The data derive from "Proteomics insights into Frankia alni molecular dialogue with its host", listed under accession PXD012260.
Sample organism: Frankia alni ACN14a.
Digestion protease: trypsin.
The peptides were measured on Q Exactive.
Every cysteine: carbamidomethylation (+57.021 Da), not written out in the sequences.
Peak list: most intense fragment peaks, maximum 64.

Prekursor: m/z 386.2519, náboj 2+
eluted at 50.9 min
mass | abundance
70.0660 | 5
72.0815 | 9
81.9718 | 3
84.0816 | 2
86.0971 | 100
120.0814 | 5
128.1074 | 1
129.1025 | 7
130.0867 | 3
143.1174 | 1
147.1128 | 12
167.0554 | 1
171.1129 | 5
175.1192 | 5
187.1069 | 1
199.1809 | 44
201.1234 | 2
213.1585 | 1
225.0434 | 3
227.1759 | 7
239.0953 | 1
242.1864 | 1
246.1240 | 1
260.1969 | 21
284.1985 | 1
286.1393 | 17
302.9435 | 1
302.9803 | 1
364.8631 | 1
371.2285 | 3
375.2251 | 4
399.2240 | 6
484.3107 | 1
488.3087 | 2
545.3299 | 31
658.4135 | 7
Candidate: LLGLDLK
ID confidence: 99%
Formula: C36H66N8O10 | Error: -1.2 ppm | Cleavages seen: 6 of 6 | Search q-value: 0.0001 | Source protein: Coenzyme F420 biosynthesis-associated protein (FRAAL6586, Q0RBH7) | Position in protein: 306-312 | Measured neutral mass: 770.489 Da | Order taken from the database: none
What each peak is: 84.0816: imm. K-NH3 | 86.0971: imm. L/I | 129.1025: y1-H2O | 130.0867: y1-NH3 | 143.1174: internal-LG-CO | 147.1128: y1 | 171.1129: internal-LG | 199.1809: a2 | 227.1759: b2 | 242.1864: y2-H2O | 260.1969: y2 | 284.1985: b3 | 286.1393: internal-GLD | 375.2251: y3 | 399.2240: internal-LGLD | 488.3087: y4 | 545.3299: y5 | 658.4135: y6